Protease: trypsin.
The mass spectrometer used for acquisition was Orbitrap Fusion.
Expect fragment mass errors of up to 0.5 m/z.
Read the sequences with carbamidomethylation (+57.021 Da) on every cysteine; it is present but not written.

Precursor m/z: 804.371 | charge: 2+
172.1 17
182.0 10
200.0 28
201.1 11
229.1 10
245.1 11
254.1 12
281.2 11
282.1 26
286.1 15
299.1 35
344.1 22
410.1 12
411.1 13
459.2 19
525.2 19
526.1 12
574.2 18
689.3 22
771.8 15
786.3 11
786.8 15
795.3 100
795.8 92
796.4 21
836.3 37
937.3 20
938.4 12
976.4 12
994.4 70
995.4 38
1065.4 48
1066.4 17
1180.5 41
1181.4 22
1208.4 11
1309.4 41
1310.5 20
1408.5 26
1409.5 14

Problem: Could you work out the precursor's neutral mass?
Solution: Using (m/z − 1.00728) × 2, the mass is 1606.727 Da.

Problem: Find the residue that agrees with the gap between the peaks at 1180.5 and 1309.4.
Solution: The gap comes to 128.9. The residue that fits is glutamate (E), residue mass 129.0.

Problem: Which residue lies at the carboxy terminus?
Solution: Arginine, symbol R.

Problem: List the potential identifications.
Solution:
#1 QAVEDAGTFDDNAVR (0.99)

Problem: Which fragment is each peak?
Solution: 172.1 a2 | 182.0 b2-H2O | 200.0 b2 | 281.2 b3-H2O | 282.1 b3-NH3 | 299.1 b3 | 410.1 b4-H2O | 411.1 b4-NH3 | 459.2 y4 | 525.2 b5-H2O | 574.2 y5 | 689.3 y6 | 795.3 parent-H2O++ | 836.3 y7 | 937.3 y8 | 938.4 y8 isotope | 976.4 y9-H2O | 994.4 y9 | 995.4 y9 isotope | 1065.4 y10 | 1066.4 y10 isotope | 1180.5 y11 | 1181.4 y11 isotope | 1309.4 y12 | 1310.5 y12 isotope | 1408.5 y13 | 1409.5 y13 isotope

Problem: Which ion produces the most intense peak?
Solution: It is parent-H2O++ at m/z 795.3: the whole peptide after loss of water.

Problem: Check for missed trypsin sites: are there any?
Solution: None.

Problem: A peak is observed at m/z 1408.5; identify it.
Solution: The annotation at m/z 1408.5 is y13, which stands for the last 13 residues (VEDAGTFDDNAVR), charge 1+.

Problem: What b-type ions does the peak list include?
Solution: b2 and b3.